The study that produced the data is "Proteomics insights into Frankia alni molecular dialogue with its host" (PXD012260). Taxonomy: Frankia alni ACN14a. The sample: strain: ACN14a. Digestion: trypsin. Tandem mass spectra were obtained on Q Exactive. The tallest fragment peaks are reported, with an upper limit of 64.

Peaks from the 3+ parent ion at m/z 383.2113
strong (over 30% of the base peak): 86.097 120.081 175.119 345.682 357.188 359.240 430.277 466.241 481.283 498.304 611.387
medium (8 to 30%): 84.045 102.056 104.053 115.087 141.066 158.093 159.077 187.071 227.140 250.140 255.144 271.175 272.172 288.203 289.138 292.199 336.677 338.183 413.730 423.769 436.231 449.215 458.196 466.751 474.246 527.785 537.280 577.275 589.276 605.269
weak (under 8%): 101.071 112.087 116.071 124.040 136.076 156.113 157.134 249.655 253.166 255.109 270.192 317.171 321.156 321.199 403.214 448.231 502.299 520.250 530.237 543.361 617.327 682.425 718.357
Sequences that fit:
* GEDRFLAALR (firm)
Precursor mass error: -2.2 ppm | Share of listed intensity explained: 45% | Bonds covered: 8 of 9 | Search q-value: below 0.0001 | Measured neutral mass: 1146.612 Da | Residues the ladder does not order: G1-E2
Labelled peaks:
  84.045 immonium E-H2O
  86.097 immonium L/I
  102.056 immonium E
  112.087 immonium R-NH3
  120.081 immonium F
  158.093 y(1)-NH3
  159.077 a(2)
  175.119 y(1)
  187.071 b(2)
  271.175 y(2)-NH3
  288.203 y(2)
  359.240 y(3)
  423.769 y(7)(2+)
  430.277 y(4)
  458.196 b(4)
  481.283 y(8)(2+)
  543.361 y(5)
  577.275 a(5)
  605.269 b(5)
  718.357 b(6)
Probably co-isolated: LRLDLAQYR (3+), giving b(2) 270.192, y(2) 338.183, y(3) 466.241, b(4) 498.304, y(4) 537.280, b(5) 611.387, b(6) 682.425